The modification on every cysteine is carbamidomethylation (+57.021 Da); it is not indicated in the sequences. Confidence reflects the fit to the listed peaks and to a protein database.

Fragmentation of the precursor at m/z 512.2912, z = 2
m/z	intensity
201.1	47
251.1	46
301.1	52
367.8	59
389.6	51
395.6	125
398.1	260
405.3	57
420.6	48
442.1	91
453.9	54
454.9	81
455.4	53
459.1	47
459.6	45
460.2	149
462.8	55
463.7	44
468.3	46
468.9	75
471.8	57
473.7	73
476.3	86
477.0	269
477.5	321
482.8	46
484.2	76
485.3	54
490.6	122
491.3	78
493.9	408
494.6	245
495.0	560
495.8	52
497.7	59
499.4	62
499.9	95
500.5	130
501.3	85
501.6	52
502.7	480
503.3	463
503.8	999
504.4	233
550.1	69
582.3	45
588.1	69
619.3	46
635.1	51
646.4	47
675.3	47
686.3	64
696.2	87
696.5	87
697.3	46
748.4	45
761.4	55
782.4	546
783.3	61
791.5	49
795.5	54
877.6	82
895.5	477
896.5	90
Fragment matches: y4 at 490.6; y5 at 619.3; y6 at 782.4; y7 at 895.5; b3 at 405.3; b6 at 748.4; b7 at 877.6; parent-H2O^2 at 503.8; y6 M+1 at 783.3; y7 M+1 at 896.5
Proposed sequence: KLYETLEK
ID confidence: 0.99
Calculated mass: 1022.5648 Da | Precursor error: +3.0 ppm | Cleavages seen: 6 of 7 | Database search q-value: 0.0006 | From protein: Prefoldin subunit 2 (PFD2, Q9LJ98) | Organism: Arabidopsis thaliana | Neutral mass: 1022.568 Da | Order not shown by the fragments: T5-L6

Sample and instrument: The biological source of the sample is Arabidopsis thaliana. Recorded for this sample: strain: Col-0; material: seedlings; time: 12 days growth; extract: Strep-Tactin affinity purification of TST-AGO1 complexes. The digestion used trypsin. Acquired on Orbitrap Fusion with CID. The fragment scans are low resolution (about ±0.5 m/z).